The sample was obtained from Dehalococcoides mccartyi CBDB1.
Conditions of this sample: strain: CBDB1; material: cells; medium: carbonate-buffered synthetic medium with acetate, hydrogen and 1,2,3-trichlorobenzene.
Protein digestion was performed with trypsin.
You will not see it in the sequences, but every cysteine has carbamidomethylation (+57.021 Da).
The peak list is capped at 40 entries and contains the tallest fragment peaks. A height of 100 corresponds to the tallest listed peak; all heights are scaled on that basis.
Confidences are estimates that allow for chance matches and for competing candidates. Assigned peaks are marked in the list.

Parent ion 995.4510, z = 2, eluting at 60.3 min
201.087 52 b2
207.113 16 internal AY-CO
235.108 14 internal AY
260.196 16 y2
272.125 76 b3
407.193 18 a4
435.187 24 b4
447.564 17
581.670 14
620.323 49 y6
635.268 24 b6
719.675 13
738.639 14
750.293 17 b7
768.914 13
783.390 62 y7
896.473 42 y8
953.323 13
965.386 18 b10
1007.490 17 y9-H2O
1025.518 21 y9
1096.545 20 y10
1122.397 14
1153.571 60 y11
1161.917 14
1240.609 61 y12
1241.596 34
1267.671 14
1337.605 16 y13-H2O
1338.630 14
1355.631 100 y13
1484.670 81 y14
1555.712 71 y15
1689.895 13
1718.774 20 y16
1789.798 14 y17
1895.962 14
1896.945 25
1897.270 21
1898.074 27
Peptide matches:
1) AEAYAEDSGAELYSGTDLK: firm
Modifications: none | Chemical formula: C85H128N20O35 | Theoretical neutral mass: 1988.8851 Da | Intensity explained: 77% | Bond coverage: 13 of 18 | Observed mass: 1988.887 Da | Residues whose order the peaks leave open: A1-E2, S14-D17, L18-K19